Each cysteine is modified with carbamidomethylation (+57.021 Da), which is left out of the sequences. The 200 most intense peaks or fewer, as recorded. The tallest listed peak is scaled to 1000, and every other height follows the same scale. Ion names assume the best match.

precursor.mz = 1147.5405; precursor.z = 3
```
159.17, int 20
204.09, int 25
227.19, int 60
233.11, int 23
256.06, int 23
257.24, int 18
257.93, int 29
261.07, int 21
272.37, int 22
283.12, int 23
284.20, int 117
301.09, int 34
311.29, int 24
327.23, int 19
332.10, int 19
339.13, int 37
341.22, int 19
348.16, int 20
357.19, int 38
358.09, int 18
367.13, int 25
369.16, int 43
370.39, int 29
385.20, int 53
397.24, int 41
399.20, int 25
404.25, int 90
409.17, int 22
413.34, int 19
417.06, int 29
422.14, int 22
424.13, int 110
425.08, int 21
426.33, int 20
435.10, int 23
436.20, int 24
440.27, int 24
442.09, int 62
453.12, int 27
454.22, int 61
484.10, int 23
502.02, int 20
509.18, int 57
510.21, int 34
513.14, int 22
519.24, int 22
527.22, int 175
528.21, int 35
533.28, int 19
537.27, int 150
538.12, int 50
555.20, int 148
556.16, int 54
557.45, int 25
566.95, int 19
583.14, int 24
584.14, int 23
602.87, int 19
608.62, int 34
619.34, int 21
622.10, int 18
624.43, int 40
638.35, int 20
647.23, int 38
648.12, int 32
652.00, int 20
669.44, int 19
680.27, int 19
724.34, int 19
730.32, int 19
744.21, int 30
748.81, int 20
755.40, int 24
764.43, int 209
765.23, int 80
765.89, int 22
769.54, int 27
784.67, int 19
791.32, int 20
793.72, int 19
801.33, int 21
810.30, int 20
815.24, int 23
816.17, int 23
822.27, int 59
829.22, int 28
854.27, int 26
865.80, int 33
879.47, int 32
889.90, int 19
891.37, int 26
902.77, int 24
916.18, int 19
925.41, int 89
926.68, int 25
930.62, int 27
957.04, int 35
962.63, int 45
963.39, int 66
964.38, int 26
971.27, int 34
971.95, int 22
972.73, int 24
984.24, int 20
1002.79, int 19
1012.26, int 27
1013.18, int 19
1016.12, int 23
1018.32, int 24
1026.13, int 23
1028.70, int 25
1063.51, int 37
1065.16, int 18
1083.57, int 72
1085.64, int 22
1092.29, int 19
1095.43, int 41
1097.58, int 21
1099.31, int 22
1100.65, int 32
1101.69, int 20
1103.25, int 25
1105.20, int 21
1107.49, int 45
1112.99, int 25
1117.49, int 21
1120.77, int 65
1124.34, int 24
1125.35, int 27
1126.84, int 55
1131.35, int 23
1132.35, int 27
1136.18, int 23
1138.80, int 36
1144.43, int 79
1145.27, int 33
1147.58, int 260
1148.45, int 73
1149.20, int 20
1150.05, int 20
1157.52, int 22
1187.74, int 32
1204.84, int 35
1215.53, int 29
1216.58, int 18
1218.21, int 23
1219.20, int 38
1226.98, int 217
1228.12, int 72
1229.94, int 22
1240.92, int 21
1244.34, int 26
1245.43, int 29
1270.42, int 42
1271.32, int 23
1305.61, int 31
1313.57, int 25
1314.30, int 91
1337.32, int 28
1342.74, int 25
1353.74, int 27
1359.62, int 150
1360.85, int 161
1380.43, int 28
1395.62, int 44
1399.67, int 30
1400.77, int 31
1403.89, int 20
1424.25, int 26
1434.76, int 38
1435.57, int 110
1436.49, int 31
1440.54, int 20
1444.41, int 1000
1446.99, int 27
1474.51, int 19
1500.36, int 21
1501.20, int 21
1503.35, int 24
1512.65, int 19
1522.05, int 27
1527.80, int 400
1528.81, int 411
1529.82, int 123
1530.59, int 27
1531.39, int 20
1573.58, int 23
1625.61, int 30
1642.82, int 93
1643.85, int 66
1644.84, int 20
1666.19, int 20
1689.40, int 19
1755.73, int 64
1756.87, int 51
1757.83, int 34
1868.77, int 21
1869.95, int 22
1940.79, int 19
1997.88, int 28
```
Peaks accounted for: 159.17: b2, 385.20: b4, 404.25: y3, 424.13: b5-18, 425.08: b5-18 isotope, 537.27: b6-18, 538.12: b6-18 isotope, 555.20: b6, 556.16: b6 isotope, 647.23: y5, 764.43: y13^2+, 1226.98: y22^2+, 1500.36: y27^2+, 1527.80: y13, 1528.81: y28^2+, 1642.82: y14, 1643.85: y14 isotope
Interpretation: TGPEGLPYSSPDNGEAILDPSQAPRPFNEPCK (99%)
Mods: only the fixed ones
Chemical formula: C149H226N40O52S
Share of listed intensity explained: 23%
Bond coverage: 9 of 31
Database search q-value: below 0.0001
Source protein: Zinc finger protein 746 (ZNF746, Q6NUN9)
Protein positions: 395-426
Protein's organism: Homo sapiens

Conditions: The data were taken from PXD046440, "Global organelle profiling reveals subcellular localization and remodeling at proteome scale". Organisms in this study: Homo sapiens and Human coronavirus OC43. Sample details: strain: HEK293; material: cells. The digest was prepared with trypsin. Measured on Orbitrap Fusion Lumos (HCD). Fragment masses are of low resolution, good to about 0.5 m/z.